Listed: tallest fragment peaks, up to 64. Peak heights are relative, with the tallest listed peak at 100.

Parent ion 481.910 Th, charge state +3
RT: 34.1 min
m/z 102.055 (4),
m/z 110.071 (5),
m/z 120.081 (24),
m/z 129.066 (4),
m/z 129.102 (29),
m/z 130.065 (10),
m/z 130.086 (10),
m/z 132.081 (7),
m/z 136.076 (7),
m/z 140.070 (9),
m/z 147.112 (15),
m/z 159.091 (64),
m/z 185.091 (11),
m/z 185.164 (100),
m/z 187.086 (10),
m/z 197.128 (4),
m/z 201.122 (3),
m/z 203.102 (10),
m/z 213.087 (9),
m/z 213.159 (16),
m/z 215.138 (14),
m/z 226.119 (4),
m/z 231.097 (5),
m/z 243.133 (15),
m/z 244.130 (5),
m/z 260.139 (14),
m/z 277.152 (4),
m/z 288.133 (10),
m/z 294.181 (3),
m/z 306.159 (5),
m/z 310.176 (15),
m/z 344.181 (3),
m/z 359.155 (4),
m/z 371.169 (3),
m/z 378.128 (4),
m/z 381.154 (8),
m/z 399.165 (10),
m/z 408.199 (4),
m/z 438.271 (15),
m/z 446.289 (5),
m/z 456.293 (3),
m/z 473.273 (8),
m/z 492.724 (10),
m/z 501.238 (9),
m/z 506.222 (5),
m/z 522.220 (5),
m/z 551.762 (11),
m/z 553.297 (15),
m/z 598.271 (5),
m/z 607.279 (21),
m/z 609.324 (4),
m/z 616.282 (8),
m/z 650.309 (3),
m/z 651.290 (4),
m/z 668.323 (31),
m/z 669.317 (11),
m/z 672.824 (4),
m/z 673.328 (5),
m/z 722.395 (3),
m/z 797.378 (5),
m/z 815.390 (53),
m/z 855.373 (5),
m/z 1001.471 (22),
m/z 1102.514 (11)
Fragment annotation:
m/z 102.055: immonium E
m/z 120.081: immonium F
m/z 129.102: y1-H2O
m/z 130.086: y1-NH3
m/z 136.076: immonium Y
m/z 147.112: y1
m/z 159.091: immonium W
m/z 185.164: a2
m/z 203.102: internal-ET-CO
m/z 213.087: internal-ET-H2O
m/z 213.159: b2
m/z 215.138: internal-IE-CO
m/z 231.097: internal-ET
m/z 243.133: internal-IE
m/z 244.130: internal-DK
m/z 260.139: internal-TW-CO
m/z 277.152: y4(2+)
m/z 288.133: internal-TW
m/z 310.176: y2
m/z 344.181: internal-IET
m/z 359.155: internal-DDK
m/z 378.128: internal-FDD
m/z 408.199: y6(2+)
m/z 438.271: y3
m/z 492.724: y7-NH3(2+)
m/z 501.238: y7(2+)
m/z 506.222: internal-FDDK
m/z 522.220: internal-DDKY
m/z 551.762: y8(2+)
m/z 553.297: y4
m/z 607.279: y9-H2O(2+)
m/z 616.282: y9(2+)
m/z 650.309: y5-H2O
m/z 668.323: y5
m/z 672.824: y10(2+)
m/z 673.328: y10(2+) iso1
m/z 797.378: y6-H2O
m/z 815.390: y6
m/z 1001.471: y7
m/z 1102.514: y8
Likeliest peptide: VIETWFDDKYK
Confidence in the match: firm
PTMs: none; Chemical formula: C69H98N14O20; Explained intensity: 81%; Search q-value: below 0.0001; Taxon: Nezara viridula; Precursor neutral mass: 1442.708 Da; Order taken from the database: none

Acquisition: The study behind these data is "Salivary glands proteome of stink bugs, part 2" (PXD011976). Sample organism: Nezara viridula. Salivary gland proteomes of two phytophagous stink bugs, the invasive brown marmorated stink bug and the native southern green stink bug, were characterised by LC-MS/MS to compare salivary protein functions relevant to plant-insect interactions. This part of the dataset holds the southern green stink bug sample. Experimental condition: material: salivary glands; sex and stage: mature female; extract: soluble protein extract, trypsin digest. Proteins were subjected to digestion with trypsin. Measured on Q Exactive Plus.